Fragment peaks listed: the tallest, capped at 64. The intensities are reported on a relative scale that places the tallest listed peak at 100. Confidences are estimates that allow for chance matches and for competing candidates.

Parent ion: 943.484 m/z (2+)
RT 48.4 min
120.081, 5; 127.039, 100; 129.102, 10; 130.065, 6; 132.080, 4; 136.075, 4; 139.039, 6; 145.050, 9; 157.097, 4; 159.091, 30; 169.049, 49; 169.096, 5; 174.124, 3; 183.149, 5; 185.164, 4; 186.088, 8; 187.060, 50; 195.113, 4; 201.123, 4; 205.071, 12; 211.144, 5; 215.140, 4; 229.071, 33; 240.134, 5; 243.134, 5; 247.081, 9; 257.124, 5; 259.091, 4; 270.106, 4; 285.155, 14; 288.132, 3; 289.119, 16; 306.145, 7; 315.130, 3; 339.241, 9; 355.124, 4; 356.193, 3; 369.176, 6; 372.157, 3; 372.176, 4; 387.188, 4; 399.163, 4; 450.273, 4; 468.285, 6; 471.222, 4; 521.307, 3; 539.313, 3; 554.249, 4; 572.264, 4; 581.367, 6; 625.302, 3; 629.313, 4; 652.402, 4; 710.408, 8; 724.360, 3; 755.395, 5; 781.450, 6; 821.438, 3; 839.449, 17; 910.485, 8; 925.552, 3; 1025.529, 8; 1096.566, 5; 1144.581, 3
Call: VGQADTVAPLKELEEWT (confidence 0.70)
Observed mass: 1884.953 Da
Fragment ions:
- 129.102: a2
- 157.097: b2
- 159.091: immonium W
- 285.155: b3
- 288.132: y2-H2O
- 306.145: y2
- 356.193: b4
- 471.222: b5
- 554.249: b6-H2O
- 572.264: b6
- 724.360: b8-H2O
- 1144.581: y9

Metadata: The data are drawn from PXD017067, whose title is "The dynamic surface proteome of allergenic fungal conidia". Experimental condition: organism: Alternaria alternata; material: resting conidia. The digestion used trypsin. The data come from Q Exactive.